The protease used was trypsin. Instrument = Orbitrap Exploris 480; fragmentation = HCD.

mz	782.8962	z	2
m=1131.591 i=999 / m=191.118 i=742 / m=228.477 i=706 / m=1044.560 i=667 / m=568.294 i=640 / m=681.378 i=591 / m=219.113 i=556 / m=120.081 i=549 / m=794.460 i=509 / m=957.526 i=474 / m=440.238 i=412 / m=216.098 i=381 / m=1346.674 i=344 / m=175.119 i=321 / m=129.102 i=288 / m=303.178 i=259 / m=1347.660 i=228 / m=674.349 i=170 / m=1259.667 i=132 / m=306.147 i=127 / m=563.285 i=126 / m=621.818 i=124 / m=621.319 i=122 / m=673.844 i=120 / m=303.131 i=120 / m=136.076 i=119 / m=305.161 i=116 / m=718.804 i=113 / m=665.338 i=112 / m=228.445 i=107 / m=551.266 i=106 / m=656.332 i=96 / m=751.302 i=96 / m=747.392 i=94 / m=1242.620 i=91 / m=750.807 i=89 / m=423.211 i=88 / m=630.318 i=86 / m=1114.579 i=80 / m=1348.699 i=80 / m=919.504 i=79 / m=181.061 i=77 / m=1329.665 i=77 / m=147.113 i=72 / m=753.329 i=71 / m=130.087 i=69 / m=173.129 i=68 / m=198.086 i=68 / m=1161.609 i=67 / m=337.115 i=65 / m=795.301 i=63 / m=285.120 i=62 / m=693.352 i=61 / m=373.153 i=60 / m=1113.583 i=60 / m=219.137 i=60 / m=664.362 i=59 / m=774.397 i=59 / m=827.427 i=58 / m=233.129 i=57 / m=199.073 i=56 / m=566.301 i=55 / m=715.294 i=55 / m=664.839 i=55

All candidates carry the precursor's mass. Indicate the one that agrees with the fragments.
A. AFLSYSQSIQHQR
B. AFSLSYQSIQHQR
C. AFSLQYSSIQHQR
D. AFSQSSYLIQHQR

Choose D, AFSQSSYLIQHQR. Per candidate, the matched b and y ions number 9 for A, 12 for B, 12 for C and 15 for D.

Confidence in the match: 99%
Fragment ions: 120.08 -> immonium F | 136.08 -> immonium Y | 175.12 -> y1+ | 191.12 -> a2+ | 198.09 -> int SQ-H2O | 216.10 -> int SQ | 219.11 -> b2+ | 285.12 -> int SQS-H2O | 303.13 -> int SQS | 303.18 -> y2+ | 306.15 -> b3+ | 423.21 -> y3-NH3+ | 440.24 -> y3+ | 551.27 -> y4-NH3+ | 566.30 -> y9++ | 568.29 -> y4+ | 621.32 -> y10-H2O++ | 621.82 -> y10-NH3++ | 664.36 -> y5-NH3+ | 664.84 -> y11-H2O++ | 665.34 -> y11-NH3++ | 673.84 -> y11++ | 674.35 -> y11++ M+1 | 681.38 -> y5+ | 753.33 -> b7-H2O+ | 794.46 -> y6+ | 957.53 -> y7+ | 1044.56 -> y8+ | 1113.58 -> y9-H2O+ | 1114.58 -> y9-NH3+ | 1131.59 -> y9+ | 1242.62 -> y10-NH3+ | 1259.67 -> y10+ | 1329.67 -> y11-NH3+ | 1346.67 -> y11+